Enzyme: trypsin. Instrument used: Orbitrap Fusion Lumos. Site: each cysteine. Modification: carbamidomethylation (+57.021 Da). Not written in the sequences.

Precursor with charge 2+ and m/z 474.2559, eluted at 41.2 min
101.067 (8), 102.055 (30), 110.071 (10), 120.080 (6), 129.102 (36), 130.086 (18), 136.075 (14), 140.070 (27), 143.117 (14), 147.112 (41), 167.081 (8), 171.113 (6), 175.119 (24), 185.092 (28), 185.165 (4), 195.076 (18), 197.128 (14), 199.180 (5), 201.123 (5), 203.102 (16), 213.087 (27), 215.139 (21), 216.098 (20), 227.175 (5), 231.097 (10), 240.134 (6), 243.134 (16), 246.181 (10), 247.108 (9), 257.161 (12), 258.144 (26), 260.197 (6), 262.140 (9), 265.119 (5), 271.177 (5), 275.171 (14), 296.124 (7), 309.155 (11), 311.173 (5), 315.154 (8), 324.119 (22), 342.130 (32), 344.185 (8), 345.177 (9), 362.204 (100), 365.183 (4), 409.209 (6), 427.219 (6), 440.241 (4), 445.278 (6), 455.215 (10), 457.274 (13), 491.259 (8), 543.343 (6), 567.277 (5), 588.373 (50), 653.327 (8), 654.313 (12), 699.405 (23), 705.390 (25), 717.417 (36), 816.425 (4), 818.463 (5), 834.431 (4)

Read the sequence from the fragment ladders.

The precursor ion (m/z 474.2559, charge 2+) has a neutral mass of 946.497 Da.

The y-ion series, read from the C-terminus, with a start of 19.018 (water plus a proton):
y1 147.112: +128.094 = K
y2 275.171: +128.059 = Q
y3 362.204: +87.033 = S
y5 588.373: +226.169 = tentatively L/I + L/I
y6 717.417: +129.044 = E
y7 818.463: +101.046 = T
Step from the final y ion to the whole peptide (MH+): 129.04 = E

What the steps support is ETE[226.169 Da]SQK; they leave the rest open.

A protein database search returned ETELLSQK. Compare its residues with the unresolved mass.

226.169: LL, 226.168 by calculation
Peptide mass: 946.497 Da (calculated).

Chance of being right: 0.99
Fragment assignments: 102.055 a1 | 129.102 y1-H2O | 130.086 y1-NH3 | 147.112 y1 | 199.180 int(LL-CO) | 201.123 int(LS) | 203.102 a2 | 213.087 b2-H2O | 215.139 int(EL-CO) | 216.098 int(SQ) | 227.175 int(LL) | 231.097 b2 | 243.134 int(EL) | 257.161 y2-H2O | 258.144 y2-NH3 | 275.171 y2 | 342.130 b3-H2O | 345.177 y3-NH3 | 362.204 y3 | 455.215 b4-H2O | 457.274 y4-H2O | 588.373 y5 | 699.405 y6-H2O | 717.417 y6 | 818.463 y7